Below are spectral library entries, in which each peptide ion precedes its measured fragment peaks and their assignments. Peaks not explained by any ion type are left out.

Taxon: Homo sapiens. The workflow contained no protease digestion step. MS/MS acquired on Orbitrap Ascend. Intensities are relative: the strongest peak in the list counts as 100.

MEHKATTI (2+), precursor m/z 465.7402
110.0715 ... 16 <imm H>
132.1023 ... 10 <y1>
233.0958 ... 16 <a2>
233.1499 ... 17 <y2>
261.0901 ... 9 <b2>
326.6944 ... 6 <y6-H2O^2>
391.1862 ... 10 <b7-H2O^2>
398.1502 ... 8 <b3>
400.1919 ... 13 <b7^2>
533.3310 ... 16 <y5>
597.2816 ... 12 <b5>
670.3914 ... 100 <y6>
698.3318 ... 12 <b6>
Assignment confidence: 99%

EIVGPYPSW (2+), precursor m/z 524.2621
136.0759 ... 11 <imm Y>
159.0919 ... 25 <imm W>
205.0971 ... 26 <y1>
215.1390 ... 59 <a2>
243.1344 ... 40 <b2>
292.1292 ... 43 <y2>
318.1444 ... 12 <int. GPY>
324.1914 ... 9 <b3-H2O>
371.1691 ... 29 <y3-H2O>
381.2127 ... 6 <b4-H2O>
389.1823 ... 100 <y3>
417.2136 ... 12 <int. VGPY>
631.3484 ... 15 <a6>
641.3311 ... 6 <b6-H2O>
649.3023 ... 9 <y5>
659.3382 ... 19 <b6>
688.3096 ... 10 <y6-H2O>
706.3219 ... 17 <y6>
805.3876 ... 13 <y7>
825.4131 ... 6 <b8-H2O>
843.4321 ... 6 <b8>
Assignment confidence: 99%

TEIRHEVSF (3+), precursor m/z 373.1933
110.0714 ... 5 <imm H>
120.0808 ... 100 <imm F>
166.0862 ... 27 <y1>
203.1025 ... 14 <a2>
231.0983 ... 12 <b2>
253.1192 ... 7 <y2>
319.1746 ... 9 <b5^2>
424.2240 ... 4 <b7-H2O^2>
433.2292 ... 13 <b7^2>
500.2836 ... 14 <b4>
637.3417 ... 22 <b5>
738.3918 ... 19 <a6>
766.3808 ... 62 <b6>
934.4780 ... 9 <b8-H2O>
Assignment confidence: 99%

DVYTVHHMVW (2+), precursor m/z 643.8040
110.0713 ... 8 <imm H>
136.0758 ... 49 <imm Y>
159.0920 ... 11 <imm W>
187.1079 ... 100 <a2>
201.1234 ... 11 <int. TV>
205.0975 ... 30 <y1>
209.1403 ... 11 <int. VH-CO>
215.1029 ... 11 <b2>
237.1349 ... 9 <int. VH>
269.1073 ... 7 <int. HM>
275.1247 ... 8 <int. HH>
304.1659 ... 14 <y2>
368.1753 ... 7 <int. HMV>
406.1676 ... 6 <int. HHM>
426.7029 ... 10 <b7^2>
461.2034 ... 10 <b4-H2O>
475.2412 ... 6 <int. TVHH>
479.2165 ... 9 <b4>
501.2469 ... 7 <int. YTVH>
505.2358 ... 7 <int. VHHM>
572.2662 ... 14 <y4>
709.3226 ... 23 <y5>
715.3412 ... 11 <b6>
808.3972 ... 9 <y6>
852.3987 ... 59 <b7>
909.4407 ... 28 <y7>
955.4460 ... 10 <a8>
983.4420 ... 90 <b8>
1054.5139 ... 34 <a9>
1072.5004 ... 88 <y8>
1082.5137 ... 54 <b9>
Assignment confidence: 99%

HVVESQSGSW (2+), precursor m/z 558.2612
110.0714 ... 12 <imm H>
159.0921 ... 22 <imm W>
198.0878 ... 6 <int. SQ-H2O>
199.0717 ... 8 <int. ES-H2O>
205.0973 ... 56 <y1>
209.1402 ... 24 <a2>
216.0977 ... 8 <int. SQ>
217.0824 ... 17 <int. ES>
237.1348 ... 26 <b2>
274.1186 ... 8 <y2-H2O>
292.1295 ... 34 <y2>
318.1929 ... 13 <b3-H2O>
331.1416 ... 10 <y3-H2O>
336.2033 ... 14 <b3>
375.1834 ... 8 <b7-H2O^2>
403.6945 ... 14 <b8-H2O^2>
418.1698 ... 6 <y4-H2O>
436.1840 ... 7 <y4>
465.2468 ... 22 <b4>
534.2674 ... 8 <b5-H2O>
680.3371 ... 21 <b6>
749.3638 ... 8 <b7-H2O>
767.3696 ... 17 <b7>
806.3772 ... 14 <b8-H2O>
807.3707 ... 12 <b8-NH3>
824.3943 ... 37 <b8>
861.3743 ... 8 <y8-H2O>
893.4193 ... 35 <b9-H2O>
911.4239 ... 100 <b9>
Assignment confidence: 99%